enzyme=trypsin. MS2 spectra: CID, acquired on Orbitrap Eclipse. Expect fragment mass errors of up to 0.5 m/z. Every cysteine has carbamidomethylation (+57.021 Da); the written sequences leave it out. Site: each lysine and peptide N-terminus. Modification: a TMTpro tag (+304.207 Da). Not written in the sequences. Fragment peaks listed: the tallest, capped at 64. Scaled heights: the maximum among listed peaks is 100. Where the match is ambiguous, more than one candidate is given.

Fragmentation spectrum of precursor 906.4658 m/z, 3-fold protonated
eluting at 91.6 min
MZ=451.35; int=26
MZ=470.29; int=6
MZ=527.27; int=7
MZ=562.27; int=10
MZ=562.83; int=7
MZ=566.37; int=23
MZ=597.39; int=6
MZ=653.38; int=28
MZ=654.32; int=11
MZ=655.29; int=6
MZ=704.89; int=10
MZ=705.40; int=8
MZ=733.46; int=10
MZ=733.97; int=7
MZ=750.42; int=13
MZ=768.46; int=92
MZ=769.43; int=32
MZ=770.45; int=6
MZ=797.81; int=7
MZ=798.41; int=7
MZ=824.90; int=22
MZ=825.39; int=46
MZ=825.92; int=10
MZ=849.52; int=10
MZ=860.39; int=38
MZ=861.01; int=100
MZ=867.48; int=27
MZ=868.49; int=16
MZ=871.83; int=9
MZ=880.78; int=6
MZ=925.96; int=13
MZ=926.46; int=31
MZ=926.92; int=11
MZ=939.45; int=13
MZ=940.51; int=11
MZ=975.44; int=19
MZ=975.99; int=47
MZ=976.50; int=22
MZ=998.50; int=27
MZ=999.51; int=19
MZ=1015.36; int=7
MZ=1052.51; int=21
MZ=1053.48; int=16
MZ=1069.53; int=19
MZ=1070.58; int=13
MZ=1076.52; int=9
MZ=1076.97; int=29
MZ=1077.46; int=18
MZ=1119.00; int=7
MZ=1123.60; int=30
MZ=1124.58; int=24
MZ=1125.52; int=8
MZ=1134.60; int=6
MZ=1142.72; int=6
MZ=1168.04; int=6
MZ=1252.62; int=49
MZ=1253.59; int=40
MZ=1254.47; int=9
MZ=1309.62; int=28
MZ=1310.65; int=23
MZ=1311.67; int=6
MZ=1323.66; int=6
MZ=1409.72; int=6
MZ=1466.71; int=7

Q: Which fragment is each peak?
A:
451.35 → y1 +K
566.37 → y2 +D
653.38 → y3 +S
867.48 → y5 +VD
998.50 → y6 +M
1069.53 → y7 +A
704.89 → y10++ +PEL
733.46 → y11++ +G
797.81 → y12++ +E
939.45 → b6
1123.60 → b8 +LA
562.27 → b8++
1252.62 → b9 +E
1309.62 → b10 +G
825.39 → b13++ +PEL
860.39 → b14++ +A
926.46 → b15++ +M
975.99 → b16++ +V
1076.97 → b18++ +DS
750.42 → y4-H2O
849.52 → y5-H2O
768.46 → y4 or b12++
1052.51 → b7 or y7-NH3
654.32 → y3 13C
868.49 → y5 13C
999.51 → y6 13C
1070.58 → y7 13C
1124.58 → b8 13C
1253.59 → b9 13C
1310.65 → b10 13C

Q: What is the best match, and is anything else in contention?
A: ASFEAELAEGPELAMVDSDK [secure, 99%]

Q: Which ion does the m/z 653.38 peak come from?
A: m/z 653.38 corresponds to y3, i.e. the last 3 residues (SDK), charge 1+.

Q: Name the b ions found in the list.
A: b6, b8, b9, b10, b13, b14, b15, b16 and b18.

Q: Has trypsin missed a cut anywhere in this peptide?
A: No, none.